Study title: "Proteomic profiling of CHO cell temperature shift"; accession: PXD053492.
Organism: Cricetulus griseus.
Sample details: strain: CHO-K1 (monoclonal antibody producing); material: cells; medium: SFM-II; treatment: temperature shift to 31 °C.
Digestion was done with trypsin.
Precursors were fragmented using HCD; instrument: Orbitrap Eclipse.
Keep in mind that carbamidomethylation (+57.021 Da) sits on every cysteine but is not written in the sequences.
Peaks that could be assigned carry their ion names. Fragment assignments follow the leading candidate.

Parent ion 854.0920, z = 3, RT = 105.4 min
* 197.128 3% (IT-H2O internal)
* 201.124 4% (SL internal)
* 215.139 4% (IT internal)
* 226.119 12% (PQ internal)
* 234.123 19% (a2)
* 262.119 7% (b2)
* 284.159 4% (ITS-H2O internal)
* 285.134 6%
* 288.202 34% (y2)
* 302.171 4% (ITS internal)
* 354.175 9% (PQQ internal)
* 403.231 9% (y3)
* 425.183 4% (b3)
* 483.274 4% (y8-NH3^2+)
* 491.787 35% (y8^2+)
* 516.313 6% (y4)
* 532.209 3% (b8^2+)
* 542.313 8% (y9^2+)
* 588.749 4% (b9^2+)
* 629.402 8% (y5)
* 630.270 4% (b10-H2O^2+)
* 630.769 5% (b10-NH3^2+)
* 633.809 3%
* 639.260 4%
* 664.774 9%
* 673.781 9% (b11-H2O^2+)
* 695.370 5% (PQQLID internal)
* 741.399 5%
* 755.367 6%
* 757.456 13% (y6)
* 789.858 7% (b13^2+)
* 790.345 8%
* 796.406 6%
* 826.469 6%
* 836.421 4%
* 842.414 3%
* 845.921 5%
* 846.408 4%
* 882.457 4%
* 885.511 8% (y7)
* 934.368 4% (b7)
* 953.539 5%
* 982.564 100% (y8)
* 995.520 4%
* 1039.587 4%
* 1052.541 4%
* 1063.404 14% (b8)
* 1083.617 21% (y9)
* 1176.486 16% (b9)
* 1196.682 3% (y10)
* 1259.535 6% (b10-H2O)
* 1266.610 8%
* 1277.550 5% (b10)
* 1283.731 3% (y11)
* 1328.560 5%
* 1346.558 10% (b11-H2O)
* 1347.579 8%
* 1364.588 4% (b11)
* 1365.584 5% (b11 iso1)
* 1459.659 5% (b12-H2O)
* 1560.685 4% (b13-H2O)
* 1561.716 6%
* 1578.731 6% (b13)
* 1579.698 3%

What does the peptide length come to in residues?
The peptide is 21 residues long.

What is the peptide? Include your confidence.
{"NFYNEHEEITSLTPQQLIDLR": "high, 99%"}

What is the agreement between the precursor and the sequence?
Theoretical m/z = 854.0941, thus error = -2.5 ppm.

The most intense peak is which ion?
The m/z 982.564 peak is y8, meaning the last 8 residues (PQQLIDLR), charge 1+.

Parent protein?
ATP-dependent RNA helicase DDX42 (Ddx42, G3HCV0), residues 215 to 235.

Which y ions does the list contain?
y2, y3, y4, y5, y6, y7, y8, y9, y10 and y11.